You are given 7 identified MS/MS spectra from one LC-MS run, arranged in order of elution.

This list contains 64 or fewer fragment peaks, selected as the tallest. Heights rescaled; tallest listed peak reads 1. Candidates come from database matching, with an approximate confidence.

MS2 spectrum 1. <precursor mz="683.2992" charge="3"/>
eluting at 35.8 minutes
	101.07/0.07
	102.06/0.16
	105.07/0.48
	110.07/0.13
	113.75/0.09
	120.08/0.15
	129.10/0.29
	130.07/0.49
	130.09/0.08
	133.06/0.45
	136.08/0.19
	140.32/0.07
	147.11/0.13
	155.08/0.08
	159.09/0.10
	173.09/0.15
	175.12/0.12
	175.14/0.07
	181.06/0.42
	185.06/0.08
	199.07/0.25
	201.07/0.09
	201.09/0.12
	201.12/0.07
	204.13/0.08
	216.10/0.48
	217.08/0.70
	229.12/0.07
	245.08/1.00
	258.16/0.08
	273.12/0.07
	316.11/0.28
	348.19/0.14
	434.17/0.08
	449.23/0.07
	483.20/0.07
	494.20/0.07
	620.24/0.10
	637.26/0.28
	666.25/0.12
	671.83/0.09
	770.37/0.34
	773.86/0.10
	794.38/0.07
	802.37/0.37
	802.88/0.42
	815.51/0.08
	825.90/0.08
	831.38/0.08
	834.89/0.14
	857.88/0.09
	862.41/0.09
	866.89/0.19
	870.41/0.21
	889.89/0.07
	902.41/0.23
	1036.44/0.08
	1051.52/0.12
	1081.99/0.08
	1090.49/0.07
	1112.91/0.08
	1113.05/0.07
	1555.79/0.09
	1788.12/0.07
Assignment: DEAEGGM[Oxidation]GPHGLMIGMTGSGK
Certainty: 0.98
Runners-up: none close
Modifications: oxidation on M7
Calculated monoisotopic mass: 2046.8809 Da
Precursor neutral mass: 2046.876 Da
Peak identities:
	101.07/0.07 [?]
	102.06/0.16 [Imm-E]
	105.07/0.48 [?]
	110.07/0.13 [Imm-H]
	113.75/0.09 [?]
	120.08/0.15 [?]
	129.10/0.29 [y1-H2O]
	130.07/0.49 [?]
	130.09/0.08 [y1-NH3]
	133.06/0.45 [?]
	136.08/0.19 [?]
	140.32/0.07 [?]
	147.11/0.13 [y1]
	155.08/0.08 [?]
	159.09/0.10 [?]
	173.09/0.15 [?]
	175.12/0.12 [?]
	175.14/0.07 [?]
	181.06/0.42 [?]
	185.06/0.08 [?]
	199.07/0.25 [?]
	201.07/0.09 [?]
	201.09/0.12 [?]
	201.12/0.07 [?]
	204.13/0.08 [y2]
	216.10/0.48 [?]
	217.08/0.70 [a2]
	229.12/0.07 [?]
	245.08/1.00 [b2]
	258.16/0.08 [?]
	273.12/0.07 [?]
	316.11/0.28 [b3]
	348.19/0.14 [y4]
	434.17/0.08 [?]
	449.23/0.07 [y5]
	483.20/0.07 [?]
	494.20/0.07 [?]
	620.24/0.10 [?]
	637.26/0.28 [?]
	666.25/0.12 [?]
	671.83/0.09 [y14(2+)]
	770.37/0.34 [y17-CH4SO(2+)]
	773.86/0.10 [y16(2+)]
	794.38/0.07 [?]
	802.37/0.37 [y17(2+)]
	802.88/0.42 [y17(2+)+i]
	815.51/0.08 [?]
	825.90/0.08 [?]
	831.38/0.08 [?]
	834.89/0.14 [y18-CH4SO(2+)]
	857.88/0.09 [y18-H2O(2+)]
	862.41/0.09 [?]
	866.89/0.19 [y18(2+)]
	870.41/0.21 [y19-CH4SO(2+)]
	889.89/0.07 [?]
	902.41/0.23 [y19(2+)]
	1036.44/0.08 [?]
	1051.52/0.12 [y11]
	1081.99/0.08 [?]
	1090.49/0.07 [?]
	1112.91/0.08 [?]
	1113.05/0.07 [?]
	1555.79/0.09 [?]
	1788.12/0.07 [?]

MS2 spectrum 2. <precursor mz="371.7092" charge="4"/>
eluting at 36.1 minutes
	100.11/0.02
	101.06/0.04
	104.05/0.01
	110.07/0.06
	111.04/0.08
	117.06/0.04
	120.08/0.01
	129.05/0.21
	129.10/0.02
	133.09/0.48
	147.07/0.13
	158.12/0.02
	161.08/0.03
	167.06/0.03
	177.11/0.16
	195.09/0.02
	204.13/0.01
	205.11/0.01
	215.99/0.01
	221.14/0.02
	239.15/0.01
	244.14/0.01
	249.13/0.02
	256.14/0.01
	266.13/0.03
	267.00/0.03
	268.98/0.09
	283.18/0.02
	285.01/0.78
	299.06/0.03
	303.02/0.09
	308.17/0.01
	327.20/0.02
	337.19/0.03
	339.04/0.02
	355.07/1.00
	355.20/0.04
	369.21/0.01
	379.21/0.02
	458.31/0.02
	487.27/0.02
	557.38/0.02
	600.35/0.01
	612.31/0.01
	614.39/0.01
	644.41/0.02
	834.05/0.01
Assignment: AGHIPTAVHIPWGK
Certainty: 0.90
Runners-up: none close
Modifications: none
Calculated monoisotopic mass: 1482.8096 Da
Precursor neutral mass: 1482.808 Da
Peak identities:
	100.11/0.02 [?]
	101.06/0.04 [?]
	104.05/0.01 [?]
	110.07/0.06 [Imm-H]
	111.04/0.08 [?]
	117.06/0.04 [?]
	120.08/0.01 [?]
	129.05/0.21 [?]
	129.10/0.02 [y1-H2O]
	133.09/0.48 [?]
	147.07/0.13 [?]
	158.12/0.02 [?]
	161.08/0.03 [?]
	167.06/0.03 [?]
	177.11/0.16 [?]
	195.09/0.02 [?]
	204.13/0.01 [y2]
	205.11/0.01 [?]
	215.99/0.01 [?]
	221.14/0.02 [?]
	239.15/0.01 [?]
	244.14/0.01 [y4(2+)]
	249.13/0.02 [?]
	256.14/0.01 [?]
	266.13/0.03 [b3]
	267.00/0.03 [?]
	268.98/0.09 [?]
	283.18/0.02 [?]
	285.01/0.78 [?]
	299.06/0.03 [?]
	303.02/0.09 [?]
	308.17/0.01 [?]
	327.20/0.02 [?]
	337.19/0.03 [?]
	339.04/0.02 [?]
	355.07/1.00 [?]
	355.20/0.04 [?]
	369.21/0.01 [y6(2+)]
	379.21/0.02 [b4]
	458.31/0.02 [?]
	487.27/0.02 [y4]
	557.38/0.02 [?]
	600.35/0.01 [y5]
	612.31/0.01 [?]
	614.39/0.01 [?]
	644.41/0.02 [?]
	834.05/0.01 [?]

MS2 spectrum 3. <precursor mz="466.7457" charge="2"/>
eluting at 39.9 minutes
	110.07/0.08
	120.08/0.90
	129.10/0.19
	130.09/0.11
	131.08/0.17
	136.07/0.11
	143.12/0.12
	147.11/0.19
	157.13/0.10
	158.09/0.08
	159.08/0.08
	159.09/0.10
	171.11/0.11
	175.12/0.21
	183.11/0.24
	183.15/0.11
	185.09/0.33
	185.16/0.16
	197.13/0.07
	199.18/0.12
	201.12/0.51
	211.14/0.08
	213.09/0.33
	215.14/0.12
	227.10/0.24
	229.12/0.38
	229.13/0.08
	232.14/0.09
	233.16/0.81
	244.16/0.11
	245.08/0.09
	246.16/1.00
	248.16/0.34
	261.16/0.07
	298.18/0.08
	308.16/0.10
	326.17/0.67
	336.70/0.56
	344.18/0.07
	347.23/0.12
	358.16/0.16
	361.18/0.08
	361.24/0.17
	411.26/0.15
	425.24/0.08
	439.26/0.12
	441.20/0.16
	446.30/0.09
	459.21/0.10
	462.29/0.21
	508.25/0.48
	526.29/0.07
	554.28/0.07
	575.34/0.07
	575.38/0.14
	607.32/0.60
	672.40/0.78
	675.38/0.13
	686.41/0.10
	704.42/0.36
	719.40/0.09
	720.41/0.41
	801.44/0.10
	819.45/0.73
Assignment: DPLVFDAR
Certainty: 0.99
Runners-up: none close
Modifications: none
Calculated monoisotopic mass: 931.4763 Da
Precursor neutral mass: 931.477 Da
Peak identities:
	110.07/0.08 [?]
	120.08/0.90 [Imm-F]
	129.10/0.19 [?]
	130.09/0.11 [?]
	131.08/0.17 [?]
	136.07/0.11 [?]
	143.12/0.12 [?]
	147.11/0.19 [?]
	157.13/0.10 [?]
	158.09/0.08 [y1-NH3]
	159.08/0.08 [?]
	159.09/0.10 [?]
	171.11/0.11 [?]
	175.12/0.21 [y1]
	183.11/0.24 [?]
	183.15/0.11 [?]
	185.09/0.33 [a2]
	185.16/0.16 [?]
	197.13/0.07 [?]
	199.18/0.12 [?]
	201.12/0.51 [?]
	211.14/0.08 [?]
	213.09/0.33 [b2]
	215.14/0.12 [?]
	227.10/0.24 [?]
	229.12/0.38 [?]
	229.13/0.08 [y2-NH3]
	232.14/0.09 [?]
	233.16/0.81 [?]
	244.16/0.11 [?]
	245.08/0.09 [?]
	246.16/1.00 [y2]
	248.16/0.34 [?]
	261.16/0.07 [?]
	298.18/0.08 [a3]
	308.16/0.10 [b3-H2O]
	326.17/0.67 [b3]
	336.70/0.56 [?]
	344.18/0.07 [?]
	347.23/0.12 [?]
	358.16/0.16 [?]
	361.18/0.08 [y3]
	361.24/0.17 [?]
	411.26/0.15 [?]
	425.24/0.08 [b4]
	439.26/0.12 [?]
	441.20/0.16 [?]
	446.30/0.09 [?]
	459.21/0.10 [?]
	462.29/0.21 [?]
	508.25/0.48 [y4]
	526.29/0.07 [?]
	554.28/0.07 [?]
	575.34/0.07 [?]
	575.38/0.14 [?]
	607.32/0.60 [y5]
	672.40/0.78 [?]
	675.38/0.13 [?]
	686.41/0.10 [?]
	704.42/0.36 [?]
	719.40/0.09 [?]
	720.41/0.41 [y6]
	801.44/0.10 [?]
	819.45/0.73 [?]
Apparently also in the isolation window: IDETLTIK, charge 2, m/z 466.77; its peaks: 147.11 is y1 | 229.12 is b2 | 358.16 is b3 | 361.24 is y3 | 459.21 is b4 | 575.38 is y5 | 704.42 is y6 | 819.45 is y7

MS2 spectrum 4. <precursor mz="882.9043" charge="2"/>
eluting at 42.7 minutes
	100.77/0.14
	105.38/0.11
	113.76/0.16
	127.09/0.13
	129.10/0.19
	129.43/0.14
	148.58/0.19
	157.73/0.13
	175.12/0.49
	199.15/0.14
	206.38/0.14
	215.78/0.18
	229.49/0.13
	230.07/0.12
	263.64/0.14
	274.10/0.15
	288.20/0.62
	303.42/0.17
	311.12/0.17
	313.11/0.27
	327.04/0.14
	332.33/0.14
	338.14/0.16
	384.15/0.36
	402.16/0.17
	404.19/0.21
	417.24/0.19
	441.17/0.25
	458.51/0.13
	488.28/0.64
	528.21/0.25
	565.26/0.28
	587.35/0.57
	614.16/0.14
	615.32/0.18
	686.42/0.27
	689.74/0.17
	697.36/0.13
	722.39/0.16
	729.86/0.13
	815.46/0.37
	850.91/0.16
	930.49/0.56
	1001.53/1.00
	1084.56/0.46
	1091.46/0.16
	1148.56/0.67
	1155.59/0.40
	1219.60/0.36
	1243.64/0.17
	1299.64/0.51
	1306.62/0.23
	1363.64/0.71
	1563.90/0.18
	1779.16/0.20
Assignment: DGTGAGSAM[Oxidation]ADEVVAEIR
Certainty: 0.99
Runners-up: none close
Modifications: oxidation on M9
Calculated monoisotopic mass: 1763.7996 Da
Precursor neutral mass: 1763.794 Da
Peak identities:
	100.77/0.14 [?]
	105.38/0.11 [?]
	113.76/0.16 [?]
	127.09/0.13 [?]
	129.10/0.19 [?]
	129.43/0.14 [?]
	148.58/0.19 [?]
	157.73/0.13 [?]
	175.12/0.49 [y1]
	199.15/0.14 [VV internal]
	206.38/0.14 [?]
	215.78/0.18 [?]
	229.49/0.13 [?]
	230.07/0.12 [?]
	263.64/0.14 [?]
	274.10/0.15 [b3]
	288.20/0.62 [y2]
	303.42/0.17 [?]
	311.12/0.17 [?]
	313.11/0.27 [b4-H2O]
	327.04/0.14 [?]
	332.33/0.14 [?]
	338.14/0.16 [?]
	384.15/0.36 [b5-H2O]
	402.16/0.17 [b5]
	404.19/0.21 [?]
	417.24/0.19 [y3]
	441.17/0.25 [b6-H2O]
	458.51/0.13 [?]
	488.28/0.64 [y4]
	528.21/0.25 [b7-H2O]
	565.26/0.28 [?]
	587.35/0.57 [y5]
	614.16/0.14 [?]
	615.32/0.18 [?]
	686.42/0.27 [y6]
	689.74/0.17 [?]
	697.36/0.13 [?]
	722.39/0.16 [?]
	729.86/0.13 [?]
	815.46/0.37 [y7]
	850.91/0.16 [precursor-CH4SO(2+)]
	930.49/0.56 [y8]
	1001.53/1.00 [y9]
	1084.56/0.46 [y10-CH4SO]
	1091.46/0.16 [?]
	1148.56/0.67 [y10]
	1155.59/0.40 [y11-CH4SO]
	1219.60/0.36 [y11]
	1243.64/0.17 [?]
	1299.64/0.51 [?]
	1306.62/0.23 [y12]
	1363.64/0.71 [y13]
	1563.90/0.18 [?]
	1779.16/0.20 [?]

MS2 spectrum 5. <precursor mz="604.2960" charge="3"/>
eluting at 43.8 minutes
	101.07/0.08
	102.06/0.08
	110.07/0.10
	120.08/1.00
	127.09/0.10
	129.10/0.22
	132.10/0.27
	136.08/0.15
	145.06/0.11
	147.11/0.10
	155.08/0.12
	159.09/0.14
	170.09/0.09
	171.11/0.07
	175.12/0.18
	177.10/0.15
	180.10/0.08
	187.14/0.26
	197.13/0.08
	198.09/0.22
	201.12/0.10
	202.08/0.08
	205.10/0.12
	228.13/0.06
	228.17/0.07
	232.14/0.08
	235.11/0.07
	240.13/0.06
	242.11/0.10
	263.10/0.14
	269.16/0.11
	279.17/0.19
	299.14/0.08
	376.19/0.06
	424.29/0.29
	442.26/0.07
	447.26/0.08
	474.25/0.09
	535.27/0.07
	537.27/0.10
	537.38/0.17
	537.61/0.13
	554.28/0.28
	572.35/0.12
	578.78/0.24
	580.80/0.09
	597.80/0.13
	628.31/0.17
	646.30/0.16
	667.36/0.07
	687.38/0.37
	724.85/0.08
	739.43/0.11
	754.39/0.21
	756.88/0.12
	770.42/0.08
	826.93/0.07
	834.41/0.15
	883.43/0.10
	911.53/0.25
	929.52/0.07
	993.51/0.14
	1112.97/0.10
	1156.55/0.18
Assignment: SGGPGSLVSWESLGHQGR
Certainty: 0.90
Runners-up: none close
Modifications: none
Calculated monoisotopic mass: 1809.8758 Da
Precursor neutral mass: 1809.866 Da
Peak identities:
	101.07/0.08 [Imm-Q]
	102.06/0.08 [Imm-E]
	110.07/0.10 [Imm-H]
	120.08/1.00 [?]
	127.09/0.10 [?]
	129.10/0.22 [?]
	132.10/0.27 [?]
	136.08/0.15 [?]
	145.06/0.11 [b2]
	147.11/0.10 [?]
	155.08/0.12 [?]
	159.09/0.14 [Imm-W]
	170.09/0.09 [?]
	171.11/0.07 [?]
	175.12/0.18 [y1]
	177.10/0.15 [?]
	180.10/0.08 [?]
	187.14/0.26 [?]
	197.13/0.08 [?]
	198.09/0.22 [?]
	201.12/0.10 [?]
	202.08/0.08 [b3]
	205.10/0.12 [?]
	228.13/0.06 [?]
	228.17/0.07 [?]
	232.14/0.08 [y2]
	235.11/0.07 [?]
	240.13/0.06 [?]
	242.11/0.10 [PGS internal]
	263.10/0.14 [?]
	269.16/0.11 [?]
	279.17/0.19 [?]
	299.14/0.08 [b4]
	376.19/0.06 [?]
	424.29/0.29 [?]
	442.26/0.07 [?]
	447.26/0.08 [?]
	474.25/0.09 [?]
	535.27/0.07 [y9(2+)]
	537.27/0.10 [y15(3+)]
	537.38/0.17 [?]
	537.61/0.13 [y15(3+)+i]
	554.28/0.28 [y5]
	572.35/0.12 [?]
	578.78/0.24 [y10(2+)]
	580.80/0.09 [?]
	597.80/0.13 [?]
	628.31/0.17 [y11(2+)]
	646.30/0.16 [?]
	667.36/0.07 [y6]
	687.38/0.37 [?]
	724.85/0.08 [?]
	739.43/0.11 [?]
	754.39/0.21 [y7]
	756.88/0.12 [y14(2+)]
	770.42/0.08 [?]
	826.93/0.07 [?]
	834.41/0.15 [?]
	883.43/0.10 [y8]
	911.53/0.25 [?]
	929.52/0.07 [?]
	993.51/0.14 [?]
	1112.97/0.10 [?]
	1156.55/0.18 [y10]

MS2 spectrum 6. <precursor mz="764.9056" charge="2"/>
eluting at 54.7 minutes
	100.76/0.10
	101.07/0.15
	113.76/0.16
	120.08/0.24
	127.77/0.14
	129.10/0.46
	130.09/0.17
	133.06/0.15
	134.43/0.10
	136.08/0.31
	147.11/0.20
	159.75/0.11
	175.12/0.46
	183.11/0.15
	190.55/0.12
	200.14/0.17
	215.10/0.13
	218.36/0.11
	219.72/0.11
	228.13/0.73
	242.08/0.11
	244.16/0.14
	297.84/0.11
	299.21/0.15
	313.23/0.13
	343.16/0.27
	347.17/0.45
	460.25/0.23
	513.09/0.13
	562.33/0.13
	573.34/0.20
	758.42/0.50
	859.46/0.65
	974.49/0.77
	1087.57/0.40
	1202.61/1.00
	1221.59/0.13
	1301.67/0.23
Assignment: GGIVDLDTGQLIGDR
Certainty: 0.99
Runners-up: none close
Modifications: none
Calculated monoisotopic mass: 1527.7893 Da
Precursor neutral mass: 1527.797 Da
Peak identities:
	100.76/0.10 [?]
	101.07/0.15 [Imm-Q]
	113.76/0.16 [?]
	120.08/0.24 [?]
	127.77/0.14 [?]
	129.10/0.46 [?]
	130.09/0.17 [?]
	133.06/0.15 [?]
	134.43/0.10 [?]
	136.08/0.31 [?]
	147.11/0.20 [?]
	159.75/0.11 [?]
	175.12/0.46 [y1]
	183.11/0.15 [?]
	190.55/0.12 [?]
	200.14/0.17 [a3]
	215.10/0.13 [VD internal]
	218.36/0.11 [?]
	219.72/0.11 [?]
	228.13/0.73 [b3]
	242.08/0.11 [?]
	244.16/0.14 [?]
	297.84/0.11 [?]
	299.21/0.15 [?]
	313.23/0.13 [?]
	343.16/0.27 [?]
	347.17/0.45 [y3]
	460.25/0.23 [y4]
	513.09/0.13 [?]
	562.33/0.13 [?]
	573.34/0.20 [y5]
	758.42/0.50 [y7]
	859.46/0.65 [y8]
	974.49/0.77 [y9]
	1087.57/0.40 [y10]
	1202.61/1.00 [y11]
	1221.59/0.13 [?]
	1301.67/0.23 [y12]

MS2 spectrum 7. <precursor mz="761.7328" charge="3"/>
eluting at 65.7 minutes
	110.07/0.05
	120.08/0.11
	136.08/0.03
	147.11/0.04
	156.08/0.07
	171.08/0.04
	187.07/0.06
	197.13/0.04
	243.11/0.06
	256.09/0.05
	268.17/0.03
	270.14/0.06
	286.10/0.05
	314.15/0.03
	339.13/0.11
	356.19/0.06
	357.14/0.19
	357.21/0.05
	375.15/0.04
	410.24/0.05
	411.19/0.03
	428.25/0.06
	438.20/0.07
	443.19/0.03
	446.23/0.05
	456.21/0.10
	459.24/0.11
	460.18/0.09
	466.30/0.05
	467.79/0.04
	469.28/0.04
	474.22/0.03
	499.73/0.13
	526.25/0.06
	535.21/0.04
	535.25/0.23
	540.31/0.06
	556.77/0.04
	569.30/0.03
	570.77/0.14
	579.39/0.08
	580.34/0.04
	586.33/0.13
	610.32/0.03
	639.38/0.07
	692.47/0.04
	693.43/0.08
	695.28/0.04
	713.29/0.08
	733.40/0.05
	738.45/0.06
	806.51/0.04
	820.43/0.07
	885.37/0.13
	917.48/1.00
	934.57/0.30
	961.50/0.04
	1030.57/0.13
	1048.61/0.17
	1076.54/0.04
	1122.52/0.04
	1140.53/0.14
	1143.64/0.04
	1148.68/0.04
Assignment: M[Oxidation]PGGTPSSPGLAAILPSFPSNLR
Certainty: 0.90
Runners-up: none close
Modifications: oxidation on M1
Calculated monoisotopic mass: 2282.1729 Da
Precursor neutral mass: 2282.177 Da
Peak identities:
	110.07/0.05 [?]
	120.08/0.11 [Imm-F]
	136.08/0.03 [?]
	147.11/0.04 [?]
	156.08/0.07 [?]
	171.08/0.04 [?]
	187.07/0.06 [?]
	197.13/0.04 [?]
	243.11/0.06 [?]
	256.09/0.05 [?]
	268.17/0.03 [PGL internal]
	270.14/0.06 [?]
	286.10/0.05 [?]
	314.15/0.03 [?]
	339.13/0.11 [?]
	356.19/0.06 [?]
	357.14/0.19 [?]
	357.21/0.05 [?]
	375.15/0.04 [?]
	410.24/0.05 [PGLAA internal]
	411.19/0.03 [?]
	428.25/0.06 [?]
	438.20/0.07 [?]
	443.19/0.03 [?]
	446.23/0.05 [?]
	456.21/0.10 [?]
	459.24/0.11 [y8(2+)]
	460.18/0.09 [b5]
	466.30/0.05 [?]
	467.79/0.04 [?]
	469.28/0.04 [?]
	474.22/0.03 [?]
	499.73/0.13 [?]
	526.25/0.06 [?]
	535.21/0.04 [?]
	535.25/0.23 [?]
	540.31/0.06 [?]
	556.77/0.04 [?]
	569.30/0.03 [y5-NH3]
	570.77/0.14 [?]
	579.39/0.08 [?]
	580.34/0.04 [?]
	586.33/0.13 [y5]
	610.32/0.03 [?]
	639.38/0.07 [?]
	692.47/0.04 [?]
	693.43/0.08 [?]
	695.28/0.04 [?]
	713.29/0.08 [b8-H2O]
	733.40/0.05 [y6]
	738.45/0.06 [?]
	806.51/0.04 [?]
	820.43/0.07 [y7]
	885.37/0.13 [b10]
	917.48/1.00 [y8]
	934.57/0.30 [?]
	961.50/0.04 [?]
	1030.57/0.13 [y9]
	1048.61/0.17 [?]
	1076.54/0.04 [b13-CH4SO]
	1122.52/0.04 [b13-H2O]
	1140.53/0.14 [b13]
	1143.64/0.04 [y10]
	1148.68/0.04 [?]

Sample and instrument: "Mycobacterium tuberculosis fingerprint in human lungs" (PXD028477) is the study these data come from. The study's record names Homo sapiens and Mycobacterium tuberculosis H37Rv. Sample conditions: material: exhaled breath condensate; extract: total protein, trypsin digest. The digest was prepared with trypsin. Recorded on Q Exactive HF-X.